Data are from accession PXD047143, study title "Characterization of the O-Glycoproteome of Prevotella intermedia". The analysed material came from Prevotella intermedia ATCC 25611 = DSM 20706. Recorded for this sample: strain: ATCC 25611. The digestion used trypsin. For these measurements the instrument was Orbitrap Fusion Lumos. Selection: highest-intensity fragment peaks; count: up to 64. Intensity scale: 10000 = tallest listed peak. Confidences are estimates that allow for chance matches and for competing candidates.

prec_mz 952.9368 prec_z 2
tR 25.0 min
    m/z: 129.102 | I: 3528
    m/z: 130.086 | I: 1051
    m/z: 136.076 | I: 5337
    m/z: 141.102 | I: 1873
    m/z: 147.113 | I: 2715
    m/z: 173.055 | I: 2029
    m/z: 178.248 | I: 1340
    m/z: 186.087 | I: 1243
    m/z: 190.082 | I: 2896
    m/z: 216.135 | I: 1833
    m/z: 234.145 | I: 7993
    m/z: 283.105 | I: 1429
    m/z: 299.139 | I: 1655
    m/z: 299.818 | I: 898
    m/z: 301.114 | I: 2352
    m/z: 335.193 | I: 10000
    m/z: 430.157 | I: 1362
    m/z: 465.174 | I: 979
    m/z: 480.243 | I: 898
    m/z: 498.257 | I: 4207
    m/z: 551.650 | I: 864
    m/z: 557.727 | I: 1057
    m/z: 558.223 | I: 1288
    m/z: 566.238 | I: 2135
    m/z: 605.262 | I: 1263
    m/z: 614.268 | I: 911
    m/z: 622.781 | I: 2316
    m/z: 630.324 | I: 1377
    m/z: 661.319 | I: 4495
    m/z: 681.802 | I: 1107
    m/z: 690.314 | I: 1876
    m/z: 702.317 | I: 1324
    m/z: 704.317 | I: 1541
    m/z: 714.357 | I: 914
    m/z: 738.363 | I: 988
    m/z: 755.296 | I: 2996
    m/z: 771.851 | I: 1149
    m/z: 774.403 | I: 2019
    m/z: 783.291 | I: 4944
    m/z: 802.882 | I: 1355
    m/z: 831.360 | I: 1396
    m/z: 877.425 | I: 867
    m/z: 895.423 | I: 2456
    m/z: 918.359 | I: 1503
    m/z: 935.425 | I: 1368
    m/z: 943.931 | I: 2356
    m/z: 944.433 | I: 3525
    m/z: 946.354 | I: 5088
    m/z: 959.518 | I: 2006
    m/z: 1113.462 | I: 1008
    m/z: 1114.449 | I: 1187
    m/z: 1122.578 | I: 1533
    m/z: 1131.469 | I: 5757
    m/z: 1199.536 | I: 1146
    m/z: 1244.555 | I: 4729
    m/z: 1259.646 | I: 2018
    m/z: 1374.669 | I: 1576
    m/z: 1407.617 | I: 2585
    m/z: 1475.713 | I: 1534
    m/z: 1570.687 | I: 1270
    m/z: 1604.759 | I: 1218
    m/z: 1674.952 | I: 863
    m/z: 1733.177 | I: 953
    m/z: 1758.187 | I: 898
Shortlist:
1. DGQETDHYK(+57.02)IYYTSK | highly likely
Molecular formula: C84H121N21O30
Precursor mass error: +0.1 ppm
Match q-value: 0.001
Precursor neutral mass: 1903.859 Da
Order not fixed by the main ion series: none
Identified fragments:
335.193  y3
234.145  y2
1131.469  b9
136.076  Y immonium
946.354  b8
783.291  b7
1244.555  b10
661.319  y5
498.257  y4
129.102  y1-H2O
944.433  precursor-H2O^2+i
755.296  a7
147.113  y1
1407.617  b11
895.423  y14^2
943.931  precursor-H2O^2
301.114  b3
622.781  b10^2
566.238  b9^2
173.055  b2
774.403  y6
1259.646  y9
959.518  y7
216.135  y2-H2O
1374.669  y10
704.317  b11^2
1475.713  y11
1122.578  y8
918.359  a8
283.105  b3-H2O
630.324  y9^2
430.157  b4
802.882  y12^2
558.223  b9-NH3^2+i
1570.687  b12
186.087  int(GQ)
1604.759  y12
1114.449  b9-NH3
557.727  b9-NH3^2
130.086  y1-NH3
1113.462  b9-H2O
738.363  y11^2
614.268  b10-NH3^2
480.243  y4-H2O